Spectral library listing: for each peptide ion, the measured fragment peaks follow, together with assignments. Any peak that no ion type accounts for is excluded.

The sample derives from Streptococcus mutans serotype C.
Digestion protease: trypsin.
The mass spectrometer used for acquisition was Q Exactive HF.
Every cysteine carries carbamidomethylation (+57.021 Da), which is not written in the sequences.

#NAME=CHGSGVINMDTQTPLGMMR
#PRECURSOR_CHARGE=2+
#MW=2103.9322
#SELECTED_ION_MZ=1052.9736
          m/z интенсивность     отнесение
=========================================
       175.12            21            y1
       298.10            87            b2
       355.12            22            b3
       598.24            24            b6
       704.36            31            y6
       711.32            22            b7
      1034.51            85            y9
      1149.54            23           y10
      1280.58            31           y11
      1394.61            69           y12
      1507.68            38           y13
      1807.82           100           y17
Assignment confidence: near certain, 99%

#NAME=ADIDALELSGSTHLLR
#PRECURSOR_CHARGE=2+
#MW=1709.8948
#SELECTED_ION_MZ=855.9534
          m/z интенсивность     отнесение
=========================================
       175.12            16            y1
       185.13             5   AL internal
       187.07            20            b2
       201.12             4   LS internal
       229.12            15   DI internal
       243.13             6   LE internal
       288.20             4            y2
       300.15            35            b3
       314.17             5  ALE internal
       401.28             4            y3
       415.18            27            b4
       458.22             6            a5
       468.21             4        b5-H2O
       486.22            33            b5
       538.34             6            y4
       639.39             5            y5
       726.42             8            y6
       728.35             7            b7
       783.45            42            y7
       870.48            86            y8
       983.56            81            y9
      1095.58             6       y10-NH3
      1112.60           100           y10
      1225.69            43           y11
      1296.72            18           y12
Assignment confidence: near certain, 99%

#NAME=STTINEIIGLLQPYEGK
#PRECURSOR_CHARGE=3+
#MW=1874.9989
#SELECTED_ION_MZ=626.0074
          m/z интенсивность     отнесение
=========================================
       129.10            15        y1-H2O
       136.08             9    Y immonium
       161.09             5            a2
       204.14            16            y2
       233.13             8 PY-CO internal
       242.15             6   LQ internal
       244.09             6   NE internal
       261.12             6   PY internal
       272.12             6        b3-H2O
       284.20             8  IIG internal
       315.17            17        y3-H2O
       333.18            10            y3
       357.18            15  INE internal
       390.17             6  PYE internal
       496.24             5            y4
       593.29           100            y5
       628.29             8        b6-H2O
       646.30            16            b6
       703.34             9        y6-H2O
       704.33            24        y6-NH3
       834.44            10            y7
      1004.53            20            y9
      1117.61             6           y10
Assignment confidence: near certain, 99%